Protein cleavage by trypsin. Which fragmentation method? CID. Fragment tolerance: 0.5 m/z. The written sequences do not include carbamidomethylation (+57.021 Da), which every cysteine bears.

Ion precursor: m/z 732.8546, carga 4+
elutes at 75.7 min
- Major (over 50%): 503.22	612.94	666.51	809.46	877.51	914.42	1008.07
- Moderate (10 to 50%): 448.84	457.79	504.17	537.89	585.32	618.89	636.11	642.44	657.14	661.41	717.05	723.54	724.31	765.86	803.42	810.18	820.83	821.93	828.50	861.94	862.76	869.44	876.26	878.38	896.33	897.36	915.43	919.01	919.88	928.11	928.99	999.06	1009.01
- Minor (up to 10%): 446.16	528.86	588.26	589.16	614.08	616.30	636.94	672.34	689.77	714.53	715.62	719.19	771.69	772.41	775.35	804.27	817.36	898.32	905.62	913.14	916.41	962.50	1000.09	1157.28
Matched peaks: y4 446.16, y5 503.22, y6 616.30, y8 817.36, y9 914.42, y9^2 457.79, y10^2 537.89, y11^2 588.26, b11^2 661.41, b12^2 689.77, b14^2 820.83, b15^2 877.51, b16^2 928.11, b17^2 1008.07, b20^2 1157.28, b17-H2O^2 999.06, b13^2 or b20^3 771.69, b21^3 or b7-H2O 809.46, b25^3 or b16-H2O^2 919.01, y5 isotope 504.17, y9 isotope 915.43
Putative peptide: AGHPFMWN[Deamidated]EHLGYVLTCPSNLGTGLR (prob. 0.50) / other (prob. 0.50)